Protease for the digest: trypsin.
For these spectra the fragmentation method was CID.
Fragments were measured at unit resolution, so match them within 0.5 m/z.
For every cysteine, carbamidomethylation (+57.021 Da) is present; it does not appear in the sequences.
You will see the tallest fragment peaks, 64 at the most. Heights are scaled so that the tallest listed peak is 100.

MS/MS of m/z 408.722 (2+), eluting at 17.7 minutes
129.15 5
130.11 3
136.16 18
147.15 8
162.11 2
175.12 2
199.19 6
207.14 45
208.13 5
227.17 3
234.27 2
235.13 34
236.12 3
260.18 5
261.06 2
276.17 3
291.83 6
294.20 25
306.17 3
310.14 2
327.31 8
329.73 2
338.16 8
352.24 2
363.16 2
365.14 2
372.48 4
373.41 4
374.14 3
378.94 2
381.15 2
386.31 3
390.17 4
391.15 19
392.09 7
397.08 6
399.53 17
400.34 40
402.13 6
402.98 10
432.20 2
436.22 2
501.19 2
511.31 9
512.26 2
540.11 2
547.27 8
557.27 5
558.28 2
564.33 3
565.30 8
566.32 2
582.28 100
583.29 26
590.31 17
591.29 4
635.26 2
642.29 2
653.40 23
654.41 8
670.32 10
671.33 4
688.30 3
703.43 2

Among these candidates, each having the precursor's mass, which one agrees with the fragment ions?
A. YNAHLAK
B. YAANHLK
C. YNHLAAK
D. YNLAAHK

The answer is B. Tally of matched b and y ions: 5 for A, 12 for B, 5 for C and 5 for D.

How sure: 0.99
Identified fragments:
147.15	y1
260.18	y2
511.31	y4
582.28	y5
653.40	y6
235.13	b2
306.17	b3
557.27	b5
670.32	b6
129.15	y1-H2O
564.33	y5-H2O
565.30	y5-NH3
402.13	b4-H2O
207.14	a2
399.53	p-H2O^2+
512.26	y4 13C
558.28	b5 13C
566.32	y5-NH3 13C
583.29	y5 13C
654.41	y6 13C
671.33	b6 13C